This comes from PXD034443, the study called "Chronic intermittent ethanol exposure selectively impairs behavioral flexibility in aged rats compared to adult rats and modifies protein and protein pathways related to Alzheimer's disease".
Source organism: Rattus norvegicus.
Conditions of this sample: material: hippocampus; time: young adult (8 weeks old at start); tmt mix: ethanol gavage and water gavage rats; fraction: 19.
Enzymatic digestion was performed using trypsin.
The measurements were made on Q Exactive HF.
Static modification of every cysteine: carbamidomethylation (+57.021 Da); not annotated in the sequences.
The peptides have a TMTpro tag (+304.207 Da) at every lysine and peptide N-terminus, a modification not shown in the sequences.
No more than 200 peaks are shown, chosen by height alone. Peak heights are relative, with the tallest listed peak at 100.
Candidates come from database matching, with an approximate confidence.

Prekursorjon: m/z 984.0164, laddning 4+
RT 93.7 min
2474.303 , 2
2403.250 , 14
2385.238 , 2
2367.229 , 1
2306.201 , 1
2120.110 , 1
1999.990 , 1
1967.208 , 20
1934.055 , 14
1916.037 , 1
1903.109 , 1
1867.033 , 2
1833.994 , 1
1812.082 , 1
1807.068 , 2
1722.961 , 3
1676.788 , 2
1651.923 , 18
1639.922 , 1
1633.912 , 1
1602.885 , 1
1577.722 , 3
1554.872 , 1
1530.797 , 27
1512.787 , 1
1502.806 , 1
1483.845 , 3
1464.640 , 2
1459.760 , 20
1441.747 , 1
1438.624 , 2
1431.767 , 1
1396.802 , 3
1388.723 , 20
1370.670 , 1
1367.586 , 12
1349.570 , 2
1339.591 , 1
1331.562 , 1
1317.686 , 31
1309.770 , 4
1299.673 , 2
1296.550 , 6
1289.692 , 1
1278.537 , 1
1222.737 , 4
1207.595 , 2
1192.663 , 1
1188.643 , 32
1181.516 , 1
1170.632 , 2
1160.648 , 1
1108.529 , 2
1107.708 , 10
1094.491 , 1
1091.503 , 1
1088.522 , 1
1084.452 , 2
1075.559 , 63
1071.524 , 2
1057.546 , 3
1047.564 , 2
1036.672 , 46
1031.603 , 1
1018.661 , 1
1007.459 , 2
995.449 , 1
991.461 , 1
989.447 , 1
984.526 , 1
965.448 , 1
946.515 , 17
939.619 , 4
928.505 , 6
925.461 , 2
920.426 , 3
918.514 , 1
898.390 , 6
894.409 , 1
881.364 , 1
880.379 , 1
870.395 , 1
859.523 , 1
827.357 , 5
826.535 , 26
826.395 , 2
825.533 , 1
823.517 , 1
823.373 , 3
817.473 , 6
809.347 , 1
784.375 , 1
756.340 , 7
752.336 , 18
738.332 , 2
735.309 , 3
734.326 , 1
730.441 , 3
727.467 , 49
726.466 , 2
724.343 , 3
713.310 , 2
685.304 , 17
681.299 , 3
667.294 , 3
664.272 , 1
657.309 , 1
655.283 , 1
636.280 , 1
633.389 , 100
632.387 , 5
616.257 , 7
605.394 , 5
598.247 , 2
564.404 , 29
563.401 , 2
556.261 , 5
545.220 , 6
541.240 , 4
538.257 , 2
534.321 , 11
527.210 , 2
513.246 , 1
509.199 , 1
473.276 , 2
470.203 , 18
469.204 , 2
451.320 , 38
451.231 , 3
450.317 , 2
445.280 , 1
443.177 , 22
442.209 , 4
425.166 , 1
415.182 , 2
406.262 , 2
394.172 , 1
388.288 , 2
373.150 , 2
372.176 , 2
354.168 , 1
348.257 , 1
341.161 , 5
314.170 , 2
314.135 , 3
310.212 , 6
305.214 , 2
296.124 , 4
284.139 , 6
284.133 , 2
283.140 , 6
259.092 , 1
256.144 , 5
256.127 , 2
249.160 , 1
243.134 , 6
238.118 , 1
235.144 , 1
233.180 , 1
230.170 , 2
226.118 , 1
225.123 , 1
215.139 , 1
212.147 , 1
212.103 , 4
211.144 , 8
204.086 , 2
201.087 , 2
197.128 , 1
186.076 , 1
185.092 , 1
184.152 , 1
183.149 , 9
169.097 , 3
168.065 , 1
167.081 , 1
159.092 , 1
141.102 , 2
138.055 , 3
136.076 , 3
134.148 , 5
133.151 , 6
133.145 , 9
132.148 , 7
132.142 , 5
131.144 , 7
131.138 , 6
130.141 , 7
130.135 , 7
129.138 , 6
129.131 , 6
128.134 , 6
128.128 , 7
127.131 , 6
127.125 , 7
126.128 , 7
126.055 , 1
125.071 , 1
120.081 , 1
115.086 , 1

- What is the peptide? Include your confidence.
  TQVPSEELEAAAPWGEPNAPASSSDAPIVYLK
Est. probability: 99%
Other candidates: none

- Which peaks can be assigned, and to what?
  * 126.128 = reporter
* 127.125 = reporter
* 127.131 = reporter
* 128.128 = reporter
* 128.134 = reporter
* 129.131 = reporter
* 129.138 = reporter
* 130.135 = reporter
* 130.141 = reporter
* 131.138 = reporter
* 131.144 = reporter
* 132.142 = reporter
* 132.148 = reporter
* 133.145 = reporter
* 133.151 = reporter
* 134.148 = reporter
* 136.076 = Y immonium
* 141.102 = int(AP-CO)
* 159.092 = W immonium
* 167.081 = int(PS-H2O)
* 169.097 = int(AP)
* 183.149 = int(PI-CO)
* 184.152 = int(PI-CO)+i
* 185.092 = int(PS)
* 197.128 = int(VP)
* 201.087 = int(EA)
* 211.144 = int(PI)
* 212.103 = int(PN)
* 212.147 = int(PI)+i
* 215.139 = int(EL-CO)
* 225.123 = int(EL-H2O)
* 238.118 = int(PAS-H2O)
* 243.134 = int(EL)
* 256.127 = int(PAS)
* 256.144 = int(PW-CO)
* 259.092 = int(EE)
* 283.140 = int(PNA)
* 284.139 = int(PW)
* 296.124 = int(PSE-H2O)
* 305.214 = tag ion
* 310.212 = int(PIV)
* 314.135 = int(PSE)
* 314.170 = int(LEA)
* 341.161 = int(PWG)
* 354.168 = int(EEL-H2O)
* 372.176 = int(EEL)
* 373.150 = int(WGE)
* 406.262 = b1
* 443.177 = int(PSEE)
* 451.231 = int(PNAPA)
* 451.320 = y1
* 470.203 = int(PWGE)
* 473.276 = int(PIVY)
* 534.321 = b2
* 545.220 = int(PASSSD)
* 556.261 = int(PSEEL)
* 564.404 = y2
* 605.394 = a3
* 633.389 = b3
* 681.299 = int(PWGEPN)
* 685.304 = int(PSEELE)
* 727.467 = y3
* 730.441 = b4
* 817.473 = b5
* 826.535 = y4
* 928.505 = b6-H2O
* 939.619 = y5
* 946.515 = b6
* 1036.672 = y6
* 1047.564 = a7
* 1057.546 = b7-H2O
* 1075.559 = b7
* 1107.708 = y7
* 1160.648 = a8
* 1170.632 = b8-H2O
* 1188.643 = b8
* 1222.737 = y8
* 1289.692 = a9
* 1299.673 = b9-H2O
* 1309.770 = y9
* 1317.686 = b9
* 1388.723 = b10
* 1396.802 = y10
* 1431.767 = a11
* 1441.747 = b11-H2O
* 1459.760 = b11
* 1483.845 = y11
* 1502.806 = a12
* 1512.787 = b12-H2O
* 1530.797 = b12
* 1554.872 = y12
* 1633.912 = y13-H2O
* 1651.923 = y13
* 1722.961 = y14
* 1916.037 = y16-H2O
* 1934.055 = y16
* 1999.990 = b16
* 2120.110 = y18
* 2306.201 = y19
* 2385.238 = y20-H2O
* 2403.250 = y20
* 2474.303 = y21